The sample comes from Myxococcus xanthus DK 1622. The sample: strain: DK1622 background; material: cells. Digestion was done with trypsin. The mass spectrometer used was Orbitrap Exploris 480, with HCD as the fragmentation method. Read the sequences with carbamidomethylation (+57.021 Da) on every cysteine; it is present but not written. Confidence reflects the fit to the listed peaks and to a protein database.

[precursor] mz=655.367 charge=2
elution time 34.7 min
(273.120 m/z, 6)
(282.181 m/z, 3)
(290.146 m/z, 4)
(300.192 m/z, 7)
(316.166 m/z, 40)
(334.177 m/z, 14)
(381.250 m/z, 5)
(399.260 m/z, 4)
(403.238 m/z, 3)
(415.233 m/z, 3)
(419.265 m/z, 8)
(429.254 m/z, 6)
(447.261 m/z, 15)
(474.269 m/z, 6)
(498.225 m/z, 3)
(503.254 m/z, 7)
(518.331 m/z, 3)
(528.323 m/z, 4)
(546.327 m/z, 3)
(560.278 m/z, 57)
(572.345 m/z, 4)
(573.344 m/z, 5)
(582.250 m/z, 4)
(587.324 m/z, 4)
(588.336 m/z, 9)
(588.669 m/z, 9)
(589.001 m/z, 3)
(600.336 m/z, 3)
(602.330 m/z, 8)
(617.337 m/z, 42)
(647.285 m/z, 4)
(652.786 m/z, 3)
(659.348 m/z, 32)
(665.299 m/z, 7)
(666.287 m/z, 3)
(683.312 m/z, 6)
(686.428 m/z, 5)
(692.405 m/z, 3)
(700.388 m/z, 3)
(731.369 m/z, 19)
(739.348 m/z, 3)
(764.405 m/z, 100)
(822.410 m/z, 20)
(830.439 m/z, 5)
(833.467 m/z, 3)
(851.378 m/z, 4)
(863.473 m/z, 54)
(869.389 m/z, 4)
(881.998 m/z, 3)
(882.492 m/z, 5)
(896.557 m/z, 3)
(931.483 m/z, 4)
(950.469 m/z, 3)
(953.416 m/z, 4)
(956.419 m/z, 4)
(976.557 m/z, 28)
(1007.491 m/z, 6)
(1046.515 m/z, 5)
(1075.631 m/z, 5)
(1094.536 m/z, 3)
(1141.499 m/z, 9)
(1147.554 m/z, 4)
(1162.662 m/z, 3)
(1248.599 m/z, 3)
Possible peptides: {"FSVLVFGGSLGAR": 0.99}
Molecular formula: C61H96N16O16
Calculated monoisotopic mass: 1308.7190 Da
Intensity explained: 51%
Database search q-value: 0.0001
Organism: Myxococcus xanthus
Peak identities: 617.34 [y7] | 764.41 [y8] | 863.47 [y9] | 976.56 [y10] | 1075.63 [y11] | 1162.66 [y12] | 334.18 [b3] | 447.26 [b4] | 546.33 [b5] | 316.17 [b3-H2O] | 429.25 [b4-H2O] | 528.32 [b5-H2O] | 419.27 [a4] | 518.33 [a5] | 282.18 [int(SVL-H2O)] | 300.19 [int(SVL)] | 399.26 [int(SVLV)]
Apparently also in the isolation window: NAHSATTWSGQYVGGAEAR, 3+, precursor 654.97. Ions: 503.25 [y5] | 560.28 [y6] | 659.35 [y7] | 683.31 [b7] | 822.41 [y8] | 869.39 [b8] | 950.47 [y9] | 956.42 [b9] | 1007.49 [y10] | 1141.50 [b11]